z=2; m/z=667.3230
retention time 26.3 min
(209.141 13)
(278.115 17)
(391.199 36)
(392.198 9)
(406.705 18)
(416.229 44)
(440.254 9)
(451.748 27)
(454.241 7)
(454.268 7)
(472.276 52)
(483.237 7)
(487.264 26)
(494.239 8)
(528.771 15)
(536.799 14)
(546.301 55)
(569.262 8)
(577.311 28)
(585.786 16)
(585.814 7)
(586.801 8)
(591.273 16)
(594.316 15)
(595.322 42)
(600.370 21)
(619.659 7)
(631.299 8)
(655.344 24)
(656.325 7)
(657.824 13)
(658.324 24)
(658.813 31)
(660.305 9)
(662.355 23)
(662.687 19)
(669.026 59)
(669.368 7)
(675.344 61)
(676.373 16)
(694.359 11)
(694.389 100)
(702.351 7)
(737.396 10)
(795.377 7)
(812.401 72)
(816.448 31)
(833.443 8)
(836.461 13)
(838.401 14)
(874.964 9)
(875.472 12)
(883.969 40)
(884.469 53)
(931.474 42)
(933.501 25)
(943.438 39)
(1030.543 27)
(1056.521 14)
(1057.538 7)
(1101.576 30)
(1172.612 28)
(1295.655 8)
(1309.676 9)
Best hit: YNLMHEGINSR
Posterior probability: 99%
Mods: none; Matched intensity: 28%; Residues whose order the peaks leave open: G7-R11
Annotation:
(209.141 13) (unknown)
(278.115 17) (b2)
(391.199 36) (b3)
(392.198 9) (unknown)
(406.705 18) (y7++)
(416.229 44) (unknown)
(440.254 9) (unknown)
(451.748 27) (unknown)
(454.241 7) (unknown)
(454.268 7) (unknown)
(472.276 52) (unknown)
(483.237 7) (unknown)
(487.264 26) (unknown)
(494.239 8) (unknown)
(528.771 15) (y9++)
(536.799 14) (unknown)
(546.301 55) (y5)
(569.262 8) (unknown)
(577.311 28) (unknown)
(585.786 16) (y10++)
(585.814 7) (unknown)
(586.801 8) (unknown)
(591.273 16) (unknown)
(594.316 15) (unknown)
(595.322 42) (unknown)
(600.370 21) (unknown)
(619.659 7) (unknown)
(631.299 8) (unknown)
(655.344 24) (unknown)
(656.325 7) (unknown)
(657.824 13) (unknown)
(658.324 24) (precursor-H2O++)
(658.813 31) (precursor-NH3++)
(660.305 9) (unknown)
(662.355 23) (unknown)
(662.687 19) (unknown)
(669.026 59) (unknown)
(669.368 7) (unknown)
(675.344 61) (y6)
(676.373 16) (unknown)
(694.359 11) (unknown)
(694.389 100) (unknown)
(702.351 7) (unknown)
(737.396 10) (unknown)
(795.377 7) (y7-NH3)
(812.401 72) (y7)
(816.448 31) (unknown)
(833.443 8) (unknown)
(836.461 13) (unknown)
(838.401 14) (unknown)
(874.964 9) (unknown)
(875.472 12) (unknown)
(883.969 40) (unknown)
(884.469 53) (unknown)
(931.474 42) (unknown)
(933.501 25) (unknown)
(943.438 39) (y8)
(1030.543 27) (unknown)
(1056.521 14) (y9)
(1057.538 7) (unknown)
(1101.576 30) (unknown)
(1172.612 28) (unknown)
(1295.655 8) (unknown)
(1309.676 9) (unknown)

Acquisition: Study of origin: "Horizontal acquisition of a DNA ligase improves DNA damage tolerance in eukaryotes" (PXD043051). This sample is of Adineta vaga origin. The sample: material: whole animal soluble protein extract. Digested with trypsin. The data come from timsTOF Pro.